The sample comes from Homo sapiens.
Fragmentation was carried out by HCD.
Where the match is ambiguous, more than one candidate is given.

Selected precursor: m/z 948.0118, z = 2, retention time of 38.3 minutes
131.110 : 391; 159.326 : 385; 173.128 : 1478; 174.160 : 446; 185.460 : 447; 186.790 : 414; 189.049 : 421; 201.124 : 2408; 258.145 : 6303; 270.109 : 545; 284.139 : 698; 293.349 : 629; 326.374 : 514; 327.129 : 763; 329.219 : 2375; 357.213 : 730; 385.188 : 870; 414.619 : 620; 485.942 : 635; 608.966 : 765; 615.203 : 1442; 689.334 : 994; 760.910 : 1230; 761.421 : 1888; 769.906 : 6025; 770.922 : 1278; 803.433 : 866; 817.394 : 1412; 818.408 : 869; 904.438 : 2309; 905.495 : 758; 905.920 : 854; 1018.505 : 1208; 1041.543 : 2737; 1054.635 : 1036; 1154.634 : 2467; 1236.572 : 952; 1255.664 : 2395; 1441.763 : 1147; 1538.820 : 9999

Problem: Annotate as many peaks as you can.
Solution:
* 803.433 = y6
* 1041.543 = y8
* 1154.634 = y9
* 1255.664 = y10
* 1441.763 = y11
* 1538.820 = y12
* 769.906 = y12^2+
* 201.124 = b2
* 258.145 = b3
* 357.213 = b4
* 760.910 = b13^2+
* 173.128 = a2
* 329.219 = a4
* 284.139 = int(PW)
* 385.188 = int(PWT)

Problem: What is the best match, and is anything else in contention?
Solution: SIGVPWTLHTWLESLR (99%)

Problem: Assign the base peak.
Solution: mz=1538.820; ion=y12; description=the last 12 residues (PWTLHTWLESLR), charge 1+

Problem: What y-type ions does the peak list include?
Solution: y6, y8, y9, y10, y11 and y12.

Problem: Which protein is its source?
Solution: Ankyrin repeat- and BTB/POZ domain-containing protein 3 (ABTB3, A6QL63), residues 816 to 831.